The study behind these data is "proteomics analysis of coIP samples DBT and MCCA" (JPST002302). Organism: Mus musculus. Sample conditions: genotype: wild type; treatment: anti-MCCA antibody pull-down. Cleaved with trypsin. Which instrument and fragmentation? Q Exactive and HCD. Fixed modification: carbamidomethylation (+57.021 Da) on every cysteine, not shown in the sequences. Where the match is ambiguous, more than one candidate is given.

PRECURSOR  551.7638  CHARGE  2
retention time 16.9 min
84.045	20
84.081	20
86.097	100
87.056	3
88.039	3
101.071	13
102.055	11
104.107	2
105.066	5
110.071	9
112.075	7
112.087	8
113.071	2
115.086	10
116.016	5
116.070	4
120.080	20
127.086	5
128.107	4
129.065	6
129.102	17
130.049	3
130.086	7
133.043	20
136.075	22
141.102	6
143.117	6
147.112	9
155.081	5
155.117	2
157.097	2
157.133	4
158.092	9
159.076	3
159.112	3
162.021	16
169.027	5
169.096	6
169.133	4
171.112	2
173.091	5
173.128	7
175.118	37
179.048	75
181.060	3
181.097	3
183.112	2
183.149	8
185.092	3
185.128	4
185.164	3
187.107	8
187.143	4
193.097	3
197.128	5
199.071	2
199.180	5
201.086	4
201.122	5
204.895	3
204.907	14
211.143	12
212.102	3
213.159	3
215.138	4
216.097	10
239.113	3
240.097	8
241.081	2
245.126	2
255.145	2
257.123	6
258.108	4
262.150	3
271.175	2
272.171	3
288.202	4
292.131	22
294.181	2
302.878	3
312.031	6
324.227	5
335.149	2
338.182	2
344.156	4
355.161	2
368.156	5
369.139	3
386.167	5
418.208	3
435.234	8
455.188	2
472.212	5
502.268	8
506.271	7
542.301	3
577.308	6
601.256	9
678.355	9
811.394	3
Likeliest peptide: SQQQEPLLC
Confidence: 0.99
Modified residues: only the fixed ones
Molecular formula: C45H75N13O17S
Explained intensity: 40%
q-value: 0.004
Order not fixed by the main ion series: S1-Q2, P6-L7
Interpreted peaks: imm(L/I) 86.097, y1+ 179.048, y2+ 292.131, imm(E-H2O) 84.045, imm(C(cam)) 133.043, imm(Q) 101.071, imm(E) 102.055, b2+ 216.097, b5+ 601.256, y4+ 502.268, internal PLL 324.227, internal QQE-H2O 368.156, internal QQE 386.167, b4+ 472.212, b3+ 344.156, b7+ 811.394, b4-NH3+ 455.188, internal QEP 355.161, b2-NH3+ 199.071